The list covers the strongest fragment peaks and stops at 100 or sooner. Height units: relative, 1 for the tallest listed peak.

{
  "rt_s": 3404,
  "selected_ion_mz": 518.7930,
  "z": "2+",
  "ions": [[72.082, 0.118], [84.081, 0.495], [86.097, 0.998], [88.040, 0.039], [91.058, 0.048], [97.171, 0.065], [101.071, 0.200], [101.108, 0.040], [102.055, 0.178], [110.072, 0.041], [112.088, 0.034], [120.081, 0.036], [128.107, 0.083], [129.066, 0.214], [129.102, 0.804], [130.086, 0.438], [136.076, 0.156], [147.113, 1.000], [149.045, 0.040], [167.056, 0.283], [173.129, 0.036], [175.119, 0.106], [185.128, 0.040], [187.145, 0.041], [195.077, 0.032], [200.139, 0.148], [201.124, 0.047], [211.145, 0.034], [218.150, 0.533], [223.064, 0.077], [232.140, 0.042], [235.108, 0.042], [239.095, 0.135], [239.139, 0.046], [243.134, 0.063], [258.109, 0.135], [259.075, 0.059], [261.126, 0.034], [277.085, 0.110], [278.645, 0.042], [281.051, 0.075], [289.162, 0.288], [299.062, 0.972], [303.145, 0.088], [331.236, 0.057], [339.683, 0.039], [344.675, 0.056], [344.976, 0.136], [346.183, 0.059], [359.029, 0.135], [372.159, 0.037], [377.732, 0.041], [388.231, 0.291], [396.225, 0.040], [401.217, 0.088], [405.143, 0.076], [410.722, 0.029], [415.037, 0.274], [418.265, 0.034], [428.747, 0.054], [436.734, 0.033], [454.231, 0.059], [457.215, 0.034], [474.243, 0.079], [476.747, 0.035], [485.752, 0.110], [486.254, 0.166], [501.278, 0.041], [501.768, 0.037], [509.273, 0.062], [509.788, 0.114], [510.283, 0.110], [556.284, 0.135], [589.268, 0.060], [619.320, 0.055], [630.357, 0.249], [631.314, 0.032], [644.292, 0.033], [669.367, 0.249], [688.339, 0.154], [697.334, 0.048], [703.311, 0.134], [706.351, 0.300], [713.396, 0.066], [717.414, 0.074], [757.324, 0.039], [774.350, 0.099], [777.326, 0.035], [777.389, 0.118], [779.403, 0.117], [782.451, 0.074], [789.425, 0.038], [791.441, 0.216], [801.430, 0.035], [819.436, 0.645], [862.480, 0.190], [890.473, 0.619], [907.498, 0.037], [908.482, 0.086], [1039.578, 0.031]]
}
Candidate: YRAEVSLAK (good, 95%)
Share of listed intensity explained: 53% | Bond coverage: 5 of 8 | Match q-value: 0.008 | Protein match: Alanine--tRNA ligase, mitochondrial (AlaRS-m, Q9VRJ1) | Protein positions: 472-480 | Taxon: Drosophila melanogaster | Neutral mass: 1035.571 Da | Order taken from the database: Y1-R2, A3-V5
Matched peaks: 72.082: imm V, 84.081: imm K-NH3, 86.097: imm L/I, 101.108: imm K, 102.055: imm E, 112.088: imm R-NH3, 129.102: y1-H2O, 130.086: y1-NH3, 136.076: imm Y, 147.113: y1, 200.139: y2-H2O, 201.124: y2-NH3, 218.150: y2, 303.145: b2-NH3, 331.236: y3, 344.675: b6-H2O++, 401.217: b7-H2O++, 418.265: y4, 428.747: y8-NH3++, 436.734: b8-H2O++, 509.788: precursor-H2O++, 510.283: precursor-NH3++, 619.320: b5, 688.339: b6-H2O, 706.351: b6, 717.414: y7, 791.441: a7, 801.430: b7-H2O, 819.436: b7, 862.480: a8, 890.473: b8
Probable co-eluting peptide: NGRVEIIANDQGNR/3 at m/z 519.27, with 175.119: y1, 289.162: y2, 346.183: y3, 474.243: y4, 556.284: b5, 589.268: y5, 669.367: b6, 703.311: y6, 774.350: y7, 782.451: b7

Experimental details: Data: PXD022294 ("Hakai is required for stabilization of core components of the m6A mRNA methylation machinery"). The specimen is from Drosophila melanogaster. The sample: strain: S2R+; material: cells; genotype: control knockdown (lacZ dsRNA). The peptides come from proteins digested with trypsin. How were the spectra acquired? On Q Exactive Plus, using HCD.